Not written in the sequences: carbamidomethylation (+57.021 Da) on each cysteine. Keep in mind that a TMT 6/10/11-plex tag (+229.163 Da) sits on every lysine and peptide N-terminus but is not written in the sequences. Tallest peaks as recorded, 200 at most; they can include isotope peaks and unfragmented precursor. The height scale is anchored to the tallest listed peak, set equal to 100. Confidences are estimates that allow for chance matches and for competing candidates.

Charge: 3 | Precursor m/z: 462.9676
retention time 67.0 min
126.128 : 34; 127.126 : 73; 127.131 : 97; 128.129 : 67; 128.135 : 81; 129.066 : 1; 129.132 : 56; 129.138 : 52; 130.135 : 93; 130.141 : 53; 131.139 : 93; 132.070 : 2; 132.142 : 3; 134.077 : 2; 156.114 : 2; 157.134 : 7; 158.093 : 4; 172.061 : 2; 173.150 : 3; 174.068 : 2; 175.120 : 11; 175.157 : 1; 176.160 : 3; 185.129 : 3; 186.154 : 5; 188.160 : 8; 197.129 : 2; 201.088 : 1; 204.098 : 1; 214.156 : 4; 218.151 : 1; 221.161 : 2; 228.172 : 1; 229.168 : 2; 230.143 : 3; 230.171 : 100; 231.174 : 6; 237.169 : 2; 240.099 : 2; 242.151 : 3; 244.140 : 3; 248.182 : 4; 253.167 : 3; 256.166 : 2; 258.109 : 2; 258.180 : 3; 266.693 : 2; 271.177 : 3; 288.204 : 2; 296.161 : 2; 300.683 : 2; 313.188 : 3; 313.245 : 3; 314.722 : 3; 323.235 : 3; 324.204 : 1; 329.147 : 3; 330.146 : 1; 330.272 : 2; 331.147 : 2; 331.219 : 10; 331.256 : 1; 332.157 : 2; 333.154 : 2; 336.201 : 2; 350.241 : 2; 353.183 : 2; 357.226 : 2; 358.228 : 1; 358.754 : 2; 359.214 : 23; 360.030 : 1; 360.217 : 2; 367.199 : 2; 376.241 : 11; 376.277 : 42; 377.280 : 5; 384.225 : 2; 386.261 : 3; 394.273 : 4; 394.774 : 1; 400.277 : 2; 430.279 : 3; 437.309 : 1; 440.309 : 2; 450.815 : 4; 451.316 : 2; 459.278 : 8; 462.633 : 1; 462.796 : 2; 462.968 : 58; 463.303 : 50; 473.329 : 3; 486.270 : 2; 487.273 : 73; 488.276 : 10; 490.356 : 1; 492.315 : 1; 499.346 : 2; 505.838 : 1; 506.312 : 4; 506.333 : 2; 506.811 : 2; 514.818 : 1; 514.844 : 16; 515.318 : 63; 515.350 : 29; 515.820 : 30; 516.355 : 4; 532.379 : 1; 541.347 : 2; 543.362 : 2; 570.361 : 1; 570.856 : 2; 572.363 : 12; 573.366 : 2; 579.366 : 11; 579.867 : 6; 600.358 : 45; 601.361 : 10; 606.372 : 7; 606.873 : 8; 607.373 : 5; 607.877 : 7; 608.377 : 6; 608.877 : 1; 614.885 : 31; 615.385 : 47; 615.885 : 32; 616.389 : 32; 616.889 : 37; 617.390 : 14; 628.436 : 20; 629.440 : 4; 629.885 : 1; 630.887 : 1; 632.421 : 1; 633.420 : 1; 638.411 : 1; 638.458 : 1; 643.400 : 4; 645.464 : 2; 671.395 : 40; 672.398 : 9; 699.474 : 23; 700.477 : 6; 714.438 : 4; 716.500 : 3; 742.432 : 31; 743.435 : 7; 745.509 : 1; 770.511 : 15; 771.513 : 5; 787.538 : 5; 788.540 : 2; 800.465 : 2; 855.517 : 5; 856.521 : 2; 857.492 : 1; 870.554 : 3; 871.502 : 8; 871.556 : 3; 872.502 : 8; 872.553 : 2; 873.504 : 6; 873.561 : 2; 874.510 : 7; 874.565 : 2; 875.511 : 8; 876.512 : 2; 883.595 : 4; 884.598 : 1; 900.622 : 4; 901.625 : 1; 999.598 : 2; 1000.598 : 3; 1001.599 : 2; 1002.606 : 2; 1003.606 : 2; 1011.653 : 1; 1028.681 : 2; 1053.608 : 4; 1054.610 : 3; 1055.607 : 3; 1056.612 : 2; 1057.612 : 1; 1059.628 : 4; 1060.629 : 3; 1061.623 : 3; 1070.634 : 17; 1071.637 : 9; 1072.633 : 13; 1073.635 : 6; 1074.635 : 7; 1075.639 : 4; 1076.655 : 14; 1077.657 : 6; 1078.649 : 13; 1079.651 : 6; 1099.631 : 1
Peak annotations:
126.128  reporter ion
127.126  reporter ion
127.131  reporter ion
128.129  reporter ion
128.135  reporter ion
129.132  reporter ion
129.138  reporter ion
130.135  reporter ion
130.141  reporter ion
131.139  reporter ion
132.142  reporter ion M+1
157.134  int LA-CO
185.129  int LA
214.156  int QL-CO
230.171  cleaved tag
231.174  cleaved tag M+1
242.151  int QL
256.166  int LAA
258.180  y2-NH3^2+
266.693  y2^2+
313.188  int QLA
314.722  y3-NH3^2+
323.235  y3^2+
331.219  a1
350.241  y4-NH3^2+
358.754  y4^2+
359.214  b1
360.217  b1 M+1
376.277  y1
377.280  y1 M+1
384.225  int QLAA
394.273  y5^2+
394.774  y5^2+ M+1
450.815  y6^2+
451.316  y6^2+ M+1
459.278  a2
462.968  precursor^3+
463.303  precursor^3+ M+1
487.273  b2
488.276  b2 M+1
506.312  b7^2+
506.333  y7-NH3^2+
506.811  b7^2+ M+1
514.844  y7^2+
515.350  y2-NH3
516.355  y2-NH3 M+1
532.379  y2
572.363  a3
573.366  a3 M+1
600.358  b3
601.361  b3 M+1
628.436  y3-NH3
629.440  y3-NH3 M+1
643.400  a4
645.464  y3
671.395  b4
672.398  b4 M+1
699.474  y4-NH3
700.477  y4-NH3 M+1
714.438  a5
716.500  y4
742.432  b5
743.435  b5 M+1
770.511  y5-NH3
771.513  y5-NH3 M+1
787.538  y5
788.540  y5 M+1
855.517  b6
856.521  b6 M+1
883.595  y6-NH3
884.598  y6-NH3 M+1
900.622  y6
901.625  y6 M+1
1011.653  y7-NH3
1028.681  y7
Leading candidate: EQLAALRK (99%)
Modifications: only the fixed ones
Molecular formula: C56[13C]8H113N15[15N]2O16
Monoisotopic mass: 1385.8760 Da
Mass error: +3.6 ppm
Protein's organism: Mus musculus
Neutral mass: 1385.881 Da
Order not fixed by the main ion series: none

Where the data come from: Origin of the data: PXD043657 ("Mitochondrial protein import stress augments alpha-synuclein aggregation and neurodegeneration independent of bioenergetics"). Sample from Mus musculus. Experimental condition: material: spinal cord, Triton X-100 insoluble fraction; extract: 0.5% Triton X-100 insoluble fraction. The proteins had been digested by trypsin. Run on Orbitrap Fusion Lumos.